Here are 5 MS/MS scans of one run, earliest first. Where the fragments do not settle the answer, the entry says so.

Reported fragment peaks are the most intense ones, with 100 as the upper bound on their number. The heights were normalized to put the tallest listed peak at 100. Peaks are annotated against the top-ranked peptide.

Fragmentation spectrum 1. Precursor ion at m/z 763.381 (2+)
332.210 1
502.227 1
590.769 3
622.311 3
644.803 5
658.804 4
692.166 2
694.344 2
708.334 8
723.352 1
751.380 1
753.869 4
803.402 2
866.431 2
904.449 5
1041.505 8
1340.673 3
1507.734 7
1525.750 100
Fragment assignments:
m/z 803.402: y8
m/z 904.449: y9
m/z 1041.505: y10
m/z 1340.673: y12
m/z 622.311: b5
m/z 723.352: b6
m/z 1525.750: precursor
Proposed sequence: NALWHTGDTAGQVR
Probability correct: 0.90
Molecular formula: C65H100N22O21
Theoretical neutral mass: 1524.7433 Da
Neutral mass: 1524.747 Da

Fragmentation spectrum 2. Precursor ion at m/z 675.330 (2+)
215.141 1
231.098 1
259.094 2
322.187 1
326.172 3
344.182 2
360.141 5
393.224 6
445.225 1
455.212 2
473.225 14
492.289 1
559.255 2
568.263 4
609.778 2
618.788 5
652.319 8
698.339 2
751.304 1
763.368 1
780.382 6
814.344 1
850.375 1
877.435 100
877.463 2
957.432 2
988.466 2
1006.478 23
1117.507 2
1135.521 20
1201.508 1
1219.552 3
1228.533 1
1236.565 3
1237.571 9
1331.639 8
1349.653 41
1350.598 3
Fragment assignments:
m/z 322.187: y2
m/z 393.224: y3
m/z 492.289: y4
m/z 652.319: y5
m/z 780.382: y6
m/z 877.435: y7
m/z 1006.478: y8
m/z 1135.521: y9
m/z 568.263: y9²⁺
m/z 1236.565: y10
m/z 618.788: y10²⁺
m/z 215.141: b2
m/z 344.182: b3
m/z 473.225: b4
m/z 698.339: b6
m/z 957.432: b8
m/z 988.466: y8-H2O
m/z 1117.507: y9-H2O
m/z 559.255: y9-H2O²⁺
m/z 1219.552: y10-NH3
m/z 609.778: y10-H2O²⁺
m/z 326.172: b3-H2O
m/z 455.212: b4-H2O
m/z 1349.653: precursor
m/z 231.098: internal TE
m/z 259.094: internal EE
m/z 360.141: internal TEE
Proposed sequence: ITEEPQC[Carbamidomethyl]VAFR
Probability correct: 0.99
Molecular formula: C58H92N16O19S
Theoretical neutral mass: 1348.6445 Da
Neutral mass: 1348.645 Da

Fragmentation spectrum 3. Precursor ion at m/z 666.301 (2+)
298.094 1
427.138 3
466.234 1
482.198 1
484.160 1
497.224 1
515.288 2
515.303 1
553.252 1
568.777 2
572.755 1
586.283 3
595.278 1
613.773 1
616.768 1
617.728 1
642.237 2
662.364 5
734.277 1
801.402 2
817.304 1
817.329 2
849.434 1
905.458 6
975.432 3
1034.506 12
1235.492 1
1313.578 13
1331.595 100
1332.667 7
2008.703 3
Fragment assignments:
m/z 515.288: y5
m/z 662.364: y6
m/z 905.458: y8
m/z 1034.506: y9
m/z 586.283: y10²⁺
m/z 298.094: b2
m/z 427.138: b3
m/z 484.160: b4
m/z 817.304: b6
m/z 1331.595: precursor
Proposed sequence: C[Carbamidomethyl]HEGWFPVGSR
Probability correct: 0.99
Molecular formula: C59H82N18O16S
Theoretical neutral mass: 1330.5877 Da
Neutral mass: 1330.587 Da

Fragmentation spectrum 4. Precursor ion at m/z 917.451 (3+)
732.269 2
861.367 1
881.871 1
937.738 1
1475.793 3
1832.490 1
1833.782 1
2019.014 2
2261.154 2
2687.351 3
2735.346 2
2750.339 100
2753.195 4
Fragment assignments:
m/z 1475.793: y13
m/z 2019.014: y18
m/z 2261.154: y20
m/z 2750.339: precursor
Proposed sequence: VNEM[Oxidation]EISNDNLPYKDPSGSIKIDR
Probability correct: 0.60
Neutral mass: 2749.331 Da

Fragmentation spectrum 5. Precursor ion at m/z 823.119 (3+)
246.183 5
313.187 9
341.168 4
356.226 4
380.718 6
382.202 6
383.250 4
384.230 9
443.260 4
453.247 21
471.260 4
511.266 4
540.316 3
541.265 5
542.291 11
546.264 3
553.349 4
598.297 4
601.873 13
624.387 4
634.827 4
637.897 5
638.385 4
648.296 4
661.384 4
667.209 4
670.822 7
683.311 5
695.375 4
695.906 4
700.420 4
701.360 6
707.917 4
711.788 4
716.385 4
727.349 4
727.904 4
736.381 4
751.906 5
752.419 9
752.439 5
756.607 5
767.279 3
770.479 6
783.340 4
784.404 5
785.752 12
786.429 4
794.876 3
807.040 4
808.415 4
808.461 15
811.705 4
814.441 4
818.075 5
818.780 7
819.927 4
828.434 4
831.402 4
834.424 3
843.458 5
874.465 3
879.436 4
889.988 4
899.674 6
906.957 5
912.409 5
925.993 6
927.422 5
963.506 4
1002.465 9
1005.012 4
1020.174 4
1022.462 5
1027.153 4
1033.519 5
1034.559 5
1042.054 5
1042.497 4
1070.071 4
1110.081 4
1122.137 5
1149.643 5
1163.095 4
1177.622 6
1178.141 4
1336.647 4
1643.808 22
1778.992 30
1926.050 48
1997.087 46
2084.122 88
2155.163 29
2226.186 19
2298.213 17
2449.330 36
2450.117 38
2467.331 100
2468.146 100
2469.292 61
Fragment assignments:
m/z 770.479: y7
m/z 601.873: y11²⁺
m/z 751.906: y14²⁺
m/z 808.461: y15²⁺
m/z 1778.992: y16
m/z 889.988: y16²⁺
m/z 1926.050: y17
m/z 1997.087: y18
m/z 2084.122: y19
m/z 2155.163: y20
m/z 2226.186: y21
m/z 1177.622: y23²⁺
m/z 313.187: b4
m/z 384.230: b5
m/z 471.260: b6
m/z 542.291: b7
m/z 1336.647: b14
m/z 453.247: b6-H2O
m/z 834.424: b9-H2O
m/z 443.260: a6
m/z 2467.331: precursor
m/z 553.349: internal PRTVV
Proposed sequence: IGAAASAFYINDAATLFPRTVVAK
Probability correct: 0.99
Molecular formula: C114H179N29O32
Theoretical neutral mass: 2466.3271 Da
Neutral mass: 2466.335 Da

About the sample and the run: Digest: trypsin. Spectra were acquired on timsTOF Pro.